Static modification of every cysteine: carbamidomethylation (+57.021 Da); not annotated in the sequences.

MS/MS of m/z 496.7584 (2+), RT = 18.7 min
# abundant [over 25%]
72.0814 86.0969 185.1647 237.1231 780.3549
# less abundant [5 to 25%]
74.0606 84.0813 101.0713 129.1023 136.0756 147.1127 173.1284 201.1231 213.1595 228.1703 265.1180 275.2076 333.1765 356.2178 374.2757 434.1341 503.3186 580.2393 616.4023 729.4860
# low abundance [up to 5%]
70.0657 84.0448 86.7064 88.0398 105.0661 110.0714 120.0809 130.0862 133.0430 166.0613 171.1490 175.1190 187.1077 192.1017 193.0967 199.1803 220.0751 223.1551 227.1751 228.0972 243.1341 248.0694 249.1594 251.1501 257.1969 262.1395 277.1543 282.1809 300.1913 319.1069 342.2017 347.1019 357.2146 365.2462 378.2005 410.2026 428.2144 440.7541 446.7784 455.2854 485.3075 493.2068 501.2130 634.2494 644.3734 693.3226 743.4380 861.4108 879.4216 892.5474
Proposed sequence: LVSISCADK
Confidence: confident, 99%
Modifications: only the fixed ones | Chemical formula: C41H73N11O15S | Theoretical neutral mass: 991.5008 Da | Error: +1.4 ppm | Explained intensity: 61% | Cleavages seen: 8 of 8 | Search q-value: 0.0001 | Species: Acetivibrio thermocellus | Residues the ladder does not order: none
Assigned peaks: 72.0814 = imm. V | 84.0813 = imm. K-NH3 | 86.0969 = imm. L/I | 88.0398 = imm. D | 129.1023 = y1-H2O | 130.0862 = y1-NH3 | 133.0430 = imm. C(cam) | 147.1127 = y1 | 173.1284 = internal-SI-CO | 185.1647 = a2 | 187.1077 = internal-VS | 201.1231 = internal-SI | 213.1595 = b2 | 220.0751 = internal-SC-CO | 248.0694 = internal-SC | 262.1395 = y2 | 282.1809 = b3-H2O | 300.1913 = b3 | 319.1069 = internal-SCA | 333.1765 = y3 | 347.1019 = internal-CAD | 434.1341 = internal-SCAD | 493.2068 = y4 | 580.2393 = y5 | 693.3226 = y6 | 780.3549 = y7 | 861.4108 = y8-H2O | 879.4216 = y8
Probable co-eluting peptide: TYIIEVKK [z=2] - 265.1180 = b2 | 275.2076 = y2 | 374.2757 = y3 | 378.2005 = b3 | 503.3186 = y4 | 616.4023 = y5 | 729.4860 = y6 | 892.5474 = y7

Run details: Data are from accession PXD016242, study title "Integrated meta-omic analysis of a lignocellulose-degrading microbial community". Proteins were digested with trypsin. Measured on Q Exactive (HCD).